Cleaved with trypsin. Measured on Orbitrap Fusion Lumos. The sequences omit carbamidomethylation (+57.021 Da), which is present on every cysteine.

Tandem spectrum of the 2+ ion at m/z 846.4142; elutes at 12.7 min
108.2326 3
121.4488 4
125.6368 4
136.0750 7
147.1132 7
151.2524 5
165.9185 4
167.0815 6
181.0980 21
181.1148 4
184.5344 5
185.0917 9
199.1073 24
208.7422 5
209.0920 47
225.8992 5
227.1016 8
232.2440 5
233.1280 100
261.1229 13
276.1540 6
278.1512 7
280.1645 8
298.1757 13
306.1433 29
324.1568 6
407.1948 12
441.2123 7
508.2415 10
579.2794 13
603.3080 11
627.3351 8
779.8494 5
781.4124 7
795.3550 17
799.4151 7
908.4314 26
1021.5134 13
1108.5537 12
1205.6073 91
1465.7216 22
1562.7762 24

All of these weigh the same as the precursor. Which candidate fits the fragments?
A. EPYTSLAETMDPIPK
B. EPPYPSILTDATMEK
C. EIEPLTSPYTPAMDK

B, namely EPPYPSILTDATMEK. Number of matched b and y ions: 4 for A, 15 for B and 2 for C.

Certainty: firm
Marked peaks:
136.0750	immonium Y
147.1132	y1+
167.0815	internal PS-H2O
185.0917	internal PS
199.1073	a2+
209.0920	b2-H2O+
227.1016	b2+
233.1280	internal PY-CO
261.1229	internal PY
276.1540	y2+
280.1645	internal PSI-H2O
298.1757	internal PSI
306.1433	b3-H2O+
324.1568	b3+
407.1948	y3+
508.2415	y4+
579.2794	y5+
603.3080	y11++
627.3351	internal PSILTD
795.3550	y7+
908.4314	y8+
1021.5134	y9+
1108.5537	y10+
1205.6073	y11+
1465.7216	y13+
1562.7762	y14+